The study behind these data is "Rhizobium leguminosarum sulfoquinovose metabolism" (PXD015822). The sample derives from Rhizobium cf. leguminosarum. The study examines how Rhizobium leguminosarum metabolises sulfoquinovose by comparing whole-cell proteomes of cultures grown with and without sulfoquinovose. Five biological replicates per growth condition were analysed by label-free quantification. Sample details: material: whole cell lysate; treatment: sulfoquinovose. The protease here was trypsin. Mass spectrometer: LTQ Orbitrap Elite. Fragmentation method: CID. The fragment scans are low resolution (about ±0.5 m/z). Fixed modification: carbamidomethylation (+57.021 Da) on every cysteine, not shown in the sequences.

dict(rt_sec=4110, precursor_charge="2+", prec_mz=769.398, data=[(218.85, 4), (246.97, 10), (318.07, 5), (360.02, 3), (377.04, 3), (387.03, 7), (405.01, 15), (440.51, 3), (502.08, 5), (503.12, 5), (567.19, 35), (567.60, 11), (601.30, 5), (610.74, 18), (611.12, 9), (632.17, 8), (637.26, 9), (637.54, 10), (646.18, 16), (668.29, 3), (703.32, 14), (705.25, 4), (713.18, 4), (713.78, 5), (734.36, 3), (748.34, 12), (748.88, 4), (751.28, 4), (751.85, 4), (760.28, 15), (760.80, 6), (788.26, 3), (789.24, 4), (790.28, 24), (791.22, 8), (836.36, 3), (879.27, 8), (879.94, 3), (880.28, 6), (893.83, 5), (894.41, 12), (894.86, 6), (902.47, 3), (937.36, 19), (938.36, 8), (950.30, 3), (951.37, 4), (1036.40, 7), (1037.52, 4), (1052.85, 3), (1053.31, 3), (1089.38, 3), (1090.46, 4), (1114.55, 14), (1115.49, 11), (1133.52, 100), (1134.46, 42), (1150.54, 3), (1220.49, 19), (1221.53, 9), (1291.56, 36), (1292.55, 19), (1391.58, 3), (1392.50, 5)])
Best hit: FVASPVFSAEDQLK, probability 0.99
PTMs: none
Molecular formula: C71H108N16O22
Intensity explained: 73%
Cleavages seen: 11 of 13
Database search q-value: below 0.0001
Peak annotations: 503.12 -> y4, 632.17 -> y5, 703.32 -> y6, 790.28 -> y7, 937.36 -> y8, 1036.40 -> y9, 1133.52 -> y10, 567.19 -> y10²⁺, 1220.49 -> y11, 610.74 -> y11²⁺, 1291.56 -> y12, 646.18 -> y12²⁺, 246.97 -> b2, 318.07 -> b3, 405.01 -> b4, 502.08 -> b5, 601.30 -> b6, 748.34 -> b7, 1150.54 -> b11, 1391.58 -> b13, 637.26 -> y12-H2O²⁺, 387.03 -> b4-H2O, 377.04 -> a4, 760.28 -> precursor-H2O²⁺, 791.22 -> y7 isotope, 938.36 -> y8 isotope, 1037.52 -> y9 isotope, 1134.46 -> y10 isotope, 1221.53 -> y11 isotope, 1292.55 -> y12 isotope